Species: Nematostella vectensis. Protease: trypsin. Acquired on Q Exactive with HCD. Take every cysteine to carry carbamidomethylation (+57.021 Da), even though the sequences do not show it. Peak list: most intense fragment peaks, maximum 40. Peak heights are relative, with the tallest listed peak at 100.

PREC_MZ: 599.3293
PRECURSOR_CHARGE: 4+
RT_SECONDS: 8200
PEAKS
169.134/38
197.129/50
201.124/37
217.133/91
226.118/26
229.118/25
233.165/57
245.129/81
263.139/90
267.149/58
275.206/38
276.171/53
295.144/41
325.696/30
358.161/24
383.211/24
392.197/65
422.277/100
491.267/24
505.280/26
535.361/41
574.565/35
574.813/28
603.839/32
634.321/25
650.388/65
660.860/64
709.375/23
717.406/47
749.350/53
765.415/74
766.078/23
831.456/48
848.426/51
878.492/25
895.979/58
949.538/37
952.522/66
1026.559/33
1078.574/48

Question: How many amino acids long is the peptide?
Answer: Length: 20 residues.

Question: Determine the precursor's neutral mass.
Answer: Computed: 2393.288 Da. Method: (m/z − 1.00728) × 4.

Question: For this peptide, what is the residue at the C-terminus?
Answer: Lysine, written K.

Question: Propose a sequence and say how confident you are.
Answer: VPFFIEDLLNKEALDDIFKK [99%]

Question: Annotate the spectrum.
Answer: 169.134 a2, 197.129 b2, 201.124 int DL-CO, 217.133 int PF-CO, 229.118 int DL, 245.129 int PF, 267.149 int FF-CO, 275.206 y2, 276.171 int FK, 295.144 int FF, 325.696 y5²⁺, 358.161 int IED, 383.211 y6²⁺, 392.197 int PFF, 422.277 y3, 491.267 b4, 505.280 int PFFI, 535.361 y4, 574.565 y19⁴⁺, 574.813 y19⁴⁺ 13C, 603.839 y10²⁺, 634.321 int PFFIE, 650.388 y5, 660.860 y11²⁺, 717.406 y12²⁺, 749.350 int PFFIED, 765.415 y6, 831.456 y14²⁺, 848.426 b7, 878.492 y7, 895.979 y15²⁺, 949.538 y8, 952.522 y16²⁺, 1078.574 y9